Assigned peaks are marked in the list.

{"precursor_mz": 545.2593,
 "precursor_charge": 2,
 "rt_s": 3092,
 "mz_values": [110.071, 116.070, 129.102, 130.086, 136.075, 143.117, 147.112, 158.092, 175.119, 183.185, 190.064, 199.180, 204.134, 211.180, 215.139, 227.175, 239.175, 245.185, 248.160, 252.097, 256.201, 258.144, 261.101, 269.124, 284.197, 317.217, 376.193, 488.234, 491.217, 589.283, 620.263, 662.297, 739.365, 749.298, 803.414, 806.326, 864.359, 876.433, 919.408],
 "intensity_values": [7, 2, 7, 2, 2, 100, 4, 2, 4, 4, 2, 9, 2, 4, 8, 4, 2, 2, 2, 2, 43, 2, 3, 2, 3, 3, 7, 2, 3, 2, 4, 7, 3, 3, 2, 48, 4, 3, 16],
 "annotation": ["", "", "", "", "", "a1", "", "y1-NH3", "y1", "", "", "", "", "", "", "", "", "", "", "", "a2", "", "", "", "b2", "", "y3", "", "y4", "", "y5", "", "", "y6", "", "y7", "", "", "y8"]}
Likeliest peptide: (cam)-ILGEEDNSR
Certainty: 90%
Mods: carbamidomethylation on the N-terminus | Elemental formula: C43H72N14O19 | Calculated monoisotopic mass: 1088.5098 Da | Error: -5.3 ppm | Protein's organism: Homo sapiens | Precursor neutral mass: 1088.504 Da | Order not shown by the fragments: N7-S8

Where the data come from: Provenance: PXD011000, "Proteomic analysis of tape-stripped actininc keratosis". Derived from Homo sapiens. The study evaluates tape stripping of the stratum corneum as a non-invasive way to profile the skin proteome in actinic keratosis. Tape strips from lesional and normal skin of five patients were analysed by label-free LC-MS/MS, each in two technical replicate injections. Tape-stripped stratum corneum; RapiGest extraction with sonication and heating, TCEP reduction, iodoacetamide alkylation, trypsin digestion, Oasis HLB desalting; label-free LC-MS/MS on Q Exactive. The sample: material: tape-stripped skin stratum corneum; clinical group: normal skin. Proteolytic enzyme: trypsin. Precursors were fragmented using HCD; instrument: Q Exactive.